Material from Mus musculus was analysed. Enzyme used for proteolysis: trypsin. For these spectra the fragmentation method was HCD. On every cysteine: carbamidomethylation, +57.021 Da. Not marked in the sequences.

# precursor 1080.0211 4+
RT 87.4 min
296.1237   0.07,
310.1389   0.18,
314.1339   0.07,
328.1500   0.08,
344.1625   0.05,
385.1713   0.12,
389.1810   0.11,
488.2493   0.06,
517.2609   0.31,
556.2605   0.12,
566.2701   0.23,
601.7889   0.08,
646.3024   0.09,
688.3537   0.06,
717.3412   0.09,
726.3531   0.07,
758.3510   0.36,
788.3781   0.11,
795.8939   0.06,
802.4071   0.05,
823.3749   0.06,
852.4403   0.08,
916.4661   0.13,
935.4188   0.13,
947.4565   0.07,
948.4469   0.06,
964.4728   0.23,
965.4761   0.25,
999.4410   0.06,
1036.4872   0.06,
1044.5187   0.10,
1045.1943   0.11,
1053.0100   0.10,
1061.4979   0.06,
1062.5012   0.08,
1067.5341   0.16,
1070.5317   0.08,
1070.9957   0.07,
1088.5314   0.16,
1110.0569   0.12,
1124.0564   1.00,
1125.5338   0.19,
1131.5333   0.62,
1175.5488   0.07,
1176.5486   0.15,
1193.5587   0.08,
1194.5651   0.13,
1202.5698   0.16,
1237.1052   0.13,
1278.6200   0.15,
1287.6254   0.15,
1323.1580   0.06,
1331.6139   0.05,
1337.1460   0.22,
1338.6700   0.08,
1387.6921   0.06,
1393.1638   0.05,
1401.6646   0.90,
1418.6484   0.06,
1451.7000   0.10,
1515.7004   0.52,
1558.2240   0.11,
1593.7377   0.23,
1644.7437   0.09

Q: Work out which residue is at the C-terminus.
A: K (lysine).

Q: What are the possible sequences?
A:
1) RDLESLRDYVQSQLQGSEAAPETVEPSEAPVM[Oxidation]AAEPTGDK	99%

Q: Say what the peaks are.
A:
| m/z | ion |
|---|---|
| 1124.06 | b20²⁺ |
| 1401.66 | b25²⁺ |
| 1131.53 | y11 |
| 1515.70 | y15 |
| 758.35 | y15²⁺ |
| 517.26 | y5 |
| 566.27 | y11²⁺ |
| 1337.15 | b24²⁺ |
| 310.14 | PET-H2O internal |
| 1202.57 | y12 |
| 1088.53 | b19²⁺ |
| 1067.53 | y11-CH4SO |
| 1278.62 | b23-H2O²⁺ |
| 1287.63 | b23²⁺ |
| 916.47 | b15²⁺ |
| 1237.11 | b22²⁺ |
| 935.42 | y9 |
| 385.17 | PSEA internal |
| 556.26 | PETVE internal |
| 788.38 | y8 |
| 1558.22 | b28²⁺ |
| 1053.01 | b18²⁺ |
| 1451.70 | y15-CH4SO |
| 646.30 | y6 |
| 717.34 | y7 |
| 1644.74 | y16 |
| 328.15 | PET internal |
| 601.79 | y12²⁺ |
| 852.44 | b14²⁺ |
| 1062.50 | y21-H2O²⁺ |
| 726.35 | y15-CH4SO²⁺ |
| 314.13 | EPS internal |
| 296.12 | EPS-H2O internal |
| 688.35 | b11²⁺ |
| 488.25 | b12³⁺ |
| 795.89 | b13²⁺ |
| 1418.65 | y14 |
| 1331.61 | y13 |
| 344.16 | PVM[Oxidation] internal |
| 1393.16 | b25-NH3²⁺ |

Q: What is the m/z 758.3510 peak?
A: m/z 758.3510 is due to y15²⁺, that is, the last 15 residues (PSEAPVMAAEPTGDK), charge 2+.

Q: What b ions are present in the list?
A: b11, b12, b13, b14, b15, b18, b19, b20, b22, b23, b24, b25 and b28.